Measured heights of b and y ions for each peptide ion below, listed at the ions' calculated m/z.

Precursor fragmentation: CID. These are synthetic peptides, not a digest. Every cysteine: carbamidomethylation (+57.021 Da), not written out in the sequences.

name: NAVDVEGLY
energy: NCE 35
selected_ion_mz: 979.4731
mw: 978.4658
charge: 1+
x: [798.399,794.393,695.325,685.315,628.294,580.298,499.251,481.229,400.183]
height: [100,4,7,12,17,4,9,4,6]
label: ["b(8)","y(7)","y(6)","b(7)","b(6)","y(5)","b(5)","y(4)","b(4)"]

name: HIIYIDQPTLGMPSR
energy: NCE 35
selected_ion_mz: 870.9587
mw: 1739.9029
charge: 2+
x: [1603.851,1566.798,1490.767,1382.714,1377.683,1251.673,1214.620,1194.652,1101.536,1081.568,986.509,980.520,883.467,858.450,802.429,761.397,755.409,745.887,740.387,689.345,660.350,640.382,607.814,547.266,527.298,490.244,364.234,359.204,251.150]
height: [5,1,100,22,54,4,33,12,56,3,57,1,21,58,1,4,40,2,3,1,4,23,1,14,17,4,10,12,7]
label: ["y(14)","b(14)","y(13)","b(12)","y(12)","b(11)","y(11)","b(10)","y(10)","b(9)","y(9)","b(8)","b(7)","y(8)","y(14)^2+","y(7)","b(6)","y(13)^2+","b(13)^2+","y(12)^2+","y(6)","b(5)","y(11)^2+","y(5)","b(4)","y(4)","b(3)","y(3)","b(2)"]

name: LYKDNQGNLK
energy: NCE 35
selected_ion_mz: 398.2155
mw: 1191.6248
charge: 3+
x: [634.320,559.320,540.278,523.767,520.277,467.225,458.746,431.261,410.203,381.693,337.185,317.663,280.164,277.155,260.197,216.134,147.113]
height: [6,15,100,7,4,4,84,57,2,17,6,26,9,19,15,1,6]
label: ["b(5)","y(5)","y(9)^2+","b(9)^2+","b(4)","b(8)^2+","y(8)^2+","y(4)","b(7)^2+","b(6)^2+","y(6)^2+","b(5)^2+","y(5)^2+","b(2)","y(2)","y(4)^2+","y(1)"]

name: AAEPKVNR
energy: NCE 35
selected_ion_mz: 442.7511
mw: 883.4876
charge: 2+
x: [742.421,710.383,613.378,596.340,516.325,407.233,388.230,371.714,307.193,298.674,289.162,272.124,258.666,249.140,175.119,143.081]
height: [7,2,100,5,8,15,18,4,75,3,6,8,2,2,5,14]
label: ["y(6)","b(7)","y(5)","b(6)","y(4)","y(7)^2+","y(3)","y(6)^2+","y(5)^2+","b(6)^2+","y(2)","b(3)","y(4)^2+","b(5)^2+","y(1)","b(2)"]

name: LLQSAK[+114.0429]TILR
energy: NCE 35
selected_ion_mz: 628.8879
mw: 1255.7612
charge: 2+
x: [1143.684,1082.657,1030.600,969.573,902.542,856.489,815.510,755.441,744.473,572.346,541.832,515.804,513.303,502.335,485.290,451.775,442.266,408.259,401.287,372.740,355.234,288.203,227.175]
height: [1,23,51,15,100,10,32,24,72,61,1,99,13,56,5,7,8,3,20,4,18,22,15]
label: ["y(9)","b(9)","y(8)","b(8)","y(7)","b(7)","y(6)","b(6)","y(5)","y(9)^2+","b(9)^2+","y(8)^2+","b(5)","y(4)","b(8)^2+","y(7)^2+","b(4)","y(6)^2+","y(3)","y(5)^2+","b(3)","y(2)","b(2)"]

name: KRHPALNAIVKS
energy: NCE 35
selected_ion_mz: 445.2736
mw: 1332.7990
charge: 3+
x: [1001.600,815.499,744.461,703.436,631.377,614.885,603.359,590.352,550.838,525.309,519.315,517.334,501.304,456.779,422.262,409.243,408.253,372.734,352.222,333.213,316.192,295.680,285.203,234.145,211.635]
height: [2,1,13,4,11,42,18,6,100,3,2,9,49,25,28,15,4,3,27,6,3,26,3,10,2]
label: ["b(9)","y(8)","y(7)","b(6)","y(6)","b(11)^2+","y(11)^2+","b(5)","b(10)^2+","y(10)^2+","b(4)","y(5)","b(9)^2+","y(9)^2+","b(3)","b(7)^2+","y(8)^2+","y(7)^2+","b(6)^2+","y(3)","y(6)^2+","b(5)^2+","b(2)","y(2)","b(3)^2+"]

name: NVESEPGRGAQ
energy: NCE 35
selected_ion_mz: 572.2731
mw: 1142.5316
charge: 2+
x: [997.470,930.428,926.433,869.411,801.385,714.353,585.310,559.236,515.252,499.239,488.258,465.717,463.720,435.209,431.236,430.193,401.196,357.680,343.161,293.159,275.135,214.119]
height: [19,58,6,6,35,17,100,50,15,6,4,17,10,4,6,10,2,2,21,4,2,19]
label: ["b(10)","y(9)","b(9)","b(8)","y(8)","y(7)","y(6)","b(5)","y(10)^2+","b(10)^2+","y(5)","y(9)^2+","b(9)^2+","b(8)^2+","y(4)","b(4)","y(8)^2+","y(7)^2+","b(3)","y(6)^2+","y(3)","b(2)"]

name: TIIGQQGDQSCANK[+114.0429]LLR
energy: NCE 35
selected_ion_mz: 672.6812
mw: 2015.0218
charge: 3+
x: [901.452,844.910,828.505,816.400,808.378,757.468,752.370,688.341,641.362,538.287,401.287,328.223,215.139]
height: [100,50,1,3,2,1,6,8,1,1,1,2,4]
label: ["y(15)^2+","y(14)^2+","y(6)","y(13)^2+","b(14)^2+","y(5)","y(12)^2+","y(11)^2+","b(6)","y(8)^2+","y(3)","b(3)","b(2)"]

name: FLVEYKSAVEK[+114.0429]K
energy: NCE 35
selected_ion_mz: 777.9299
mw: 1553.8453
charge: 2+
x: [1408.747,1407.784,1294.700,1195.632,1166.609,1066.589,1037.567,938.498,903.526,867.461,780.429,704.877,688.399,652.334,647.854,617.362,598.320,583.808,533.798,519.287,518.293,489.271,469.753,452.267,390.718,389.251,388.219,360.228,261.160]
height: [19,3,78,47,36,84,32,15,69,15,2,30,40,19,100,34,21,4,18,9,36,18,1,3,2,78,2,13,65]
label: ["b(11)","y(11)","y(10)","y(9)","b(10)","y(8)","b(9)","b(8)","y(7)","b(7)","b(6)","b(11)^2+","y(5)","b(5)","y(10)^2+","y(4)","y(9)^2+","b(10)^2+","y(8)^2+","b(9)^2+","y(3)","b(4)","b(8)^2+","y(7)^2+","b(6)^2+","y(2)","y(6)^2+","b(3)","b(2)"]

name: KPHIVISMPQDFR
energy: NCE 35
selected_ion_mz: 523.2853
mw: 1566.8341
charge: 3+
x: [906.523,880.398,793.366,775.482,720.377,688.450,671.850,662.326,623.834,575.366,566.321,565.273,546.779,502.292,497.245,476.298,453.765,440.703,437.214,397.187,388.245,344.729,331.666,322.187,288.187,226.155,175.119]
height: [27,5,5,12,2,11,25,100,8,11,6,8,2,7,9,2,62,6,7,12,14,11,95,16,2,7,1]
label: ["b(8)","y(7)","y(6)","b(7)","y(12)^2+","b(6)","y(11)^2+","y(5)","b(11)^2+","b(5)","b(10)^2+","y(4)","y(9)^2+","b(9)^2+","y(8)^2+","b(4)","b(8)^2+","y(7)^2+","y(3)","y(6)^2+","b(7)^2+","b(6)^2+","y(5)^2+","y(2)","b(5)^2+","b(2)","y(1)"]

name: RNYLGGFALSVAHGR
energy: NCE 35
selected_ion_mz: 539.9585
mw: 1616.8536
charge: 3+
x: [1249.669,1178.632,1079.563,992.531,879.447,810.458,808.410,739.421,731.383,722.378,693.867,661.342,626.337,625.338,604.320,589.819,547.299,507.778,496.769,479.267,440.236,434.215,405.733,404.709,370.214,369.199,331.174,313.672,270.156,232.140,220.622,185.103,175.119]
height: [2,2,5,11,62,9,33,26,3,6,11,17,93,4,3,1,4,1,9,4,100,2,10,12,21,31,1,13,6,8,4,4,2]
label: ["b(12)","b(11)","b(10)","b(9)","b(8)","y(8)","b(7)","y(7)","y(14)^2+","b(14)^2+","b(13)^2+","b(6)","y(6)","b(12)^2+","b(5)","b(11)^2+","b(4)","y(10)^2+","b(9)^2+","y(9)^2+","y(4)","b(3)","y(8)^2+","b(7)^2+","y(7)^2+","y(3)","b(6)^2+","y(6)^2+","y(5)^2+","y(2)","y(4)^2+","y(3)^2+","y(1)"]

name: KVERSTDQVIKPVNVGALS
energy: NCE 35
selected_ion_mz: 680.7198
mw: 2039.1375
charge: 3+
x: [1156.632,997.604,968.055,956.529,911.513,906.994,884.520,875.994,847.483,816.421,797.949,756.425,740.928,659.372,642.867,612.869,578.820,560.304,522.278,513.314,408.714,219.134]
height: [2,1,6,6,100,2,1,9,10,3,4,1,4,2,5,1,11,2,5,2,3,2]
label: ["b(10)","y(10)","b(18)^2+","y(18)^2+","b(17)^2+","y(17)^2+","y(9)","b(16)^2+","b(15)^2+","b(7)","b(14)^2+","y(8)","b(13)^2+","y(7)","b(11)^2+","y(12)^2+","b(10)^2+","y(6)","b(9)^2+","b(4)","b(7)^2+","y(2)"]

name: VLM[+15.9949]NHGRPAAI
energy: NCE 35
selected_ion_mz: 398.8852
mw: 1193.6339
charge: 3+
x: [584.352,548.290,532.277,496.758,491.748,418.230,371.229,361.209,306.152,213.160,132.102]
height: [3,53,38,3,100,3,2,3,1,7,2]
label: ["y(6)","y(10)^2+","b(10)^2+","b(9)^2+","y(9)^2+","y(8)^2+","y(4)","y(7)^2+","b(5)^2+","b(2)","y(1)"]

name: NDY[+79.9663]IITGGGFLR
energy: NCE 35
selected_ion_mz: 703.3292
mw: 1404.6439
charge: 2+
x: [1231.539,1176.581,1118.455,971.387,933.552,914.366,857.344,820.468,800.323,707.383,646.308,606.336,588.794,586.191,549.314,492.293,473.107,435.271,288.203,230.077]
height: [14,17,9,9,40,6,9,74,37,7,9,100,4,81,26,13,43,10,12,4]
label: ["b(11)","y(10)","b(10)","b(9)","y(9)","b(8)","b(7)","y(8)","b(6)","y(7)","y(11)^2+","y(6)","y(10)^2+","b(4)","y(5)","y(4)","b(3)","y(3)","y(2)","b(2)"]